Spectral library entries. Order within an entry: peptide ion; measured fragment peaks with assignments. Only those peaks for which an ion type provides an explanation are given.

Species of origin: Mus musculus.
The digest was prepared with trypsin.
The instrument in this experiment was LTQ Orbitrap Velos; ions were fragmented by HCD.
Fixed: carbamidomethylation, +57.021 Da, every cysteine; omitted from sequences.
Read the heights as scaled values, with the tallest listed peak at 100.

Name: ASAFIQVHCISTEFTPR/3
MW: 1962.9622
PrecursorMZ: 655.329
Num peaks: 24
101.071 20 Imm-Q
110.072 41 Imm-H
120.081 100 Imm-F
131.081 41 a2
141.066 10 b2-H2O
159.077 47 b2
175.119 10 y1
191.118 20 internal AF-CO
212.103 67 b3-H2O
219.112 13 internal AF
230.114 15 b3
242.151 20 internal IQ
255.145 16 y2-NH3
389.220 12 internal FIQ
520.283 15 y4
624.299 32 y10(2+)
729.347 12 y12-NH3(2+)
750.378 15 y6
794.396 34 y13(2+)
837.412 65 y7
838.405 15 b15-NH3(2+)
950.489 35 y8
1110.517 47 y9
1247.580 16 y10
Reliability: very strong, 99%

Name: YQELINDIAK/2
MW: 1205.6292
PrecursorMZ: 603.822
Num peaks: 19
129.102 13 y1-H2O
130.087 8 y1-NH3
136.076 100 Imm-Y
147.113 11 y1
199.182 5 internal LI-CO
218.151 7 y2
227.175 5 internal LI
230.077 6 internal ND
275.102 9 b2-NH3
292.130 16 b2
331.234 7 y3
343.162 10 internal IND
421.172 7 b3
456.246 6 internal LIND
560.304 13 y5
673.393 10 y6
786.469 7 y7
915.513 18 y8
1026.538 6 y9-NH3
Reliability: very strong, 99%